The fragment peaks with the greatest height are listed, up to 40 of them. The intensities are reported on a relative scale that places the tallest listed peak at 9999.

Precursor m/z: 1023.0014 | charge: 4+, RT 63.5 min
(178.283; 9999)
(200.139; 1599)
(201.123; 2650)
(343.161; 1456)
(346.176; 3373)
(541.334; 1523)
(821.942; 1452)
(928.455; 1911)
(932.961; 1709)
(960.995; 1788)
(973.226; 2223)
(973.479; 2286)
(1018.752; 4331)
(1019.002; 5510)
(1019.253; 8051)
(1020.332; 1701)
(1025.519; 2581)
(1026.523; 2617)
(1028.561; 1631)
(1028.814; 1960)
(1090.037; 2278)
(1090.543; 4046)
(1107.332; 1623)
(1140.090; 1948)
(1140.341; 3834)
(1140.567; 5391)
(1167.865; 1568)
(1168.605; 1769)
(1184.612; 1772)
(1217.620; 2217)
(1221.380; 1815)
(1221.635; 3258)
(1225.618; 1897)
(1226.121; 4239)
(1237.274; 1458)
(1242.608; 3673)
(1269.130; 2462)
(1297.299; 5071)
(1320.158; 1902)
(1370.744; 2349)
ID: VTYPSVYHQVYNTSGLTEEFMSFVAEHQLATVIEAK
Probability: 90%
Other contenders: -
Chemical formula: C186H278N44O58S
Monoisotopic mass: 4087.9877 Da
Explained intensity: 52%
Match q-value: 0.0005
Source protein: N-acetyldiaminopimelate deacetylase (ykuR, O34916)
Residues: 281-316
Neutral mass: 4087.976 Da
Assignments: y2-H2O (200.14), b2 (201.12), b3-H2O (346.18), y5-H2O (541.33), y15 2+ (821.94), y17 2+ (961.00), p-NH3 4+ (1018.75), p-NH3 4+ isotope (1019.00), p-NH3 4+ 2nd isotope (1019.25), y18 2+ (1025.52), y19 2+ (1090.04), y19 2+ isotope (1090.54), y20 2+ (1140.57), y11-NH3 (1221.64), y22 2+ (1225.62), y22 2+ isotope (1226.12), y33 3+ (1242.61), y23 2+ (1269.13)

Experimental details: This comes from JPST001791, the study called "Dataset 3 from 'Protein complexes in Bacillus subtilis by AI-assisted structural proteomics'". Sampled organism(s): Bacillus subtilis subsp. subtilis str. 168. Experimental condition: strain: 168; material: cells, soluble proteome; treatment: in-cell crosslinking with DSSO; extract: crosslinked peptides enriched by cation exchange and size exclusion chromatography. Proteins were cut into peptides with trypsin. Measured on Orbitrap Fusion Lumos.